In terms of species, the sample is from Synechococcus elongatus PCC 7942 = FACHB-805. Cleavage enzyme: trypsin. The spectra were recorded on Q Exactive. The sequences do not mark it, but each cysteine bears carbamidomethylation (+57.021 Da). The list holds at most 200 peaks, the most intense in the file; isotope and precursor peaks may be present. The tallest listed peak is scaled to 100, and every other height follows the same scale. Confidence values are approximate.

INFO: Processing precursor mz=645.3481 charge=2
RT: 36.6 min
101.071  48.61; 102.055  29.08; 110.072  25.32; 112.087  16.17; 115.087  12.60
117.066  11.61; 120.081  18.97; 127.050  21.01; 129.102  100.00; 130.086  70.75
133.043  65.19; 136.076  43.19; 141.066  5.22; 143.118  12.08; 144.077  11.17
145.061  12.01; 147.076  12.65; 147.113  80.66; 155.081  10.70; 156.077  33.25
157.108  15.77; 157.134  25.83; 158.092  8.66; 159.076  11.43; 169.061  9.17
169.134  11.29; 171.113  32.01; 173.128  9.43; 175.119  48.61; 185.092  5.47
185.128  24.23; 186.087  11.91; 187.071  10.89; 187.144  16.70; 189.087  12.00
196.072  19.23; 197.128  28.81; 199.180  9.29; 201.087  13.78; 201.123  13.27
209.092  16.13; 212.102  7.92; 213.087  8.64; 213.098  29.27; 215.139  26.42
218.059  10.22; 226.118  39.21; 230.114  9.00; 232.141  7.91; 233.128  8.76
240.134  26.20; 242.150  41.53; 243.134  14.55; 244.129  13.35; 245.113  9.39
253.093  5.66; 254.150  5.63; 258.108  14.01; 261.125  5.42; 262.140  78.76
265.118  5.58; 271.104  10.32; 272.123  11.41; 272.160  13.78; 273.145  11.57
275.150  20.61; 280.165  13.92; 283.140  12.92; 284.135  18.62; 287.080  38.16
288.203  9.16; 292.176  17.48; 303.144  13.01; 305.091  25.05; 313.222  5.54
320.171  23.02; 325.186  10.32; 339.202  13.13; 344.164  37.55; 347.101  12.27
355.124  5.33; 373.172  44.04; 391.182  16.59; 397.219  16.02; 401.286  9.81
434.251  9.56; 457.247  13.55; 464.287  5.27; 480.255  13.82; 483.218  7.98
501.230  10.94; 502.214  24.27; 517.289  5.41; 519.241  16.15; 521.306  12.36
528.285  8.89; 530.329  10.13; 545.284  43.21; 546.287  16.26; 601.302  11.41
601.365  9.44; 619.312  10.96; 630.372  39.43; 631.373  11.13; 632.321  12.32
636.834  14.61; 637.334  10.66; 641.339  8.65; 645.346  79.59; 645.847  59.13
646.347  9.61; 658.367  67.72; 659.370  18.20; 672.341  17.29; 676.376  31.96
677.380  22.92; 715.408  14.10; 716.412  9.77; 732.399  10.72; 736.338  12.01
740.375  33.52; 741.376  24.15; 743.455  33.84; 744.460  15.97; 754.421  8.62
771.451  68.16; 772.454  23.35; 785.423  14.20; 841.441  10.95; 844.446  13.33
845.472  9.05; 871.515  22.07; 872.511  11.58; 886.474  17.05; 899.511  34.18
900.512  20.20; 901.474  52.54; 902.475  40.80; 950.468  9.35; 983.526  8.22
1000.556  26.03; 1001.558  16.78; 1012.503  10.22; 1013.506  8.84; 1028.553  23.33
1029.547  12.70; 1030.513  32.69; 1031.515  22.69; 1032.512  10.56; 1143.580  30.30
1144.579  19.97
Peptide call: RYPQLLQEDK (confident)
Modified residues: none; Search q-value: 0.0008; From protein: Small ribosomal subunit protein uS3 (rpsC, Q31L13); Measured neutral mass: 1288.682 Da; Residues whose order the peaks leave open: R1-Y2, P3-Q4
Assignments: 101.071 imm Q | 102.055 imm E | 112.087 imm R-NH3 | 129.102 y1-H2O | 130.086 y1-NH3 | 136.076 imm Y | 147.113 y1 | 244.129 y2-H2O | 245.113 y2-NH3 | 262.140 y2 | 292.176 a2 | 303.144 b2-NH3 | 320.171 b2 | 339.202 internal PQL | 373.172 y3-H2O | 391.182 y3 | 501.230 y4-H2O | 502.214 y4-NH3 | 517.289 a4 | 519.241 y4 | 545.284 b4 | 546.287 b4 isotope | 630.372 a5 | 631.373 a5 isotope | 632.321 y5 | 636.834 prec-NH3 2+ | 637.334 prec-NH3 2+ isotope | 641.339 b5-NH3 | 645.346 prec 2+ | 645.847 prec 2+ isotope | 646.347 prec 2+ 2nd isotope | 658.367 b5 | 659.370 b5 isotope | 743.455 a6 | 744.460 a6 isotope | 754.421 b6-NH3 | 771.451 b6 | 772.454 b6 isotope | 871.515 a7 | 872.511 a7 isotope | 899.511 b7 | 900.512 b7 isotope | 1000.556 a8 | 1001.558 a8 isotope | 1028.553 b8 | 1143.580 b9 | 1144.579 b9 isotope